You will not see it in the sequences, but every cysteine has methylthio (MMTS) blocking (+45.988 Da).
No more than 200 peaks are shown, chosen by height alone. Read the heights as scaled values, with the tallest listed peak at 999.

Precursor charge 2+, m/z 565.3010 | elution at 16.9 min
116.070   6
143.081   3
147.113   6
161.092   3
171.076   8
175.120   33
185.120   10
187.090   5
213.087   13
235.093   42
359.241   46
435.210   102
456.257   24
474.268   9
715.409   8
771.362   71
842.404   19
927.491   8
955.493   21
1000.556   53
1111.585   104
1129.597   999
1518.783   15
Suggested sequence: EREQLDALR [high]
Elemental formula: C46H80N16O17
Theoretical neutral mass: 1128.5887 Da
Error: -1.1 ppm
Cleavages seen: 6 of 8
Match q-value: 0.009
Residues whose order the peaks leave open: R2-E3, Q4-L5
Identified fragments:
* 175.120 = y1
* 359.241 = y3
* 474.268 = y4
* 715.409 = y6
* 1000.556 = y8
* 771.362 = b6
* 842.404 = b7
* 955.493 = b8
* 456.257 = y4-H2O
* 927.491 = a8
* 1129.597 = parent

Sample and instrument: organism=Acipenser baerii. Digestion was done with trypsin. Tandem mass spectra were obtained on Orbitrap Exploris 480.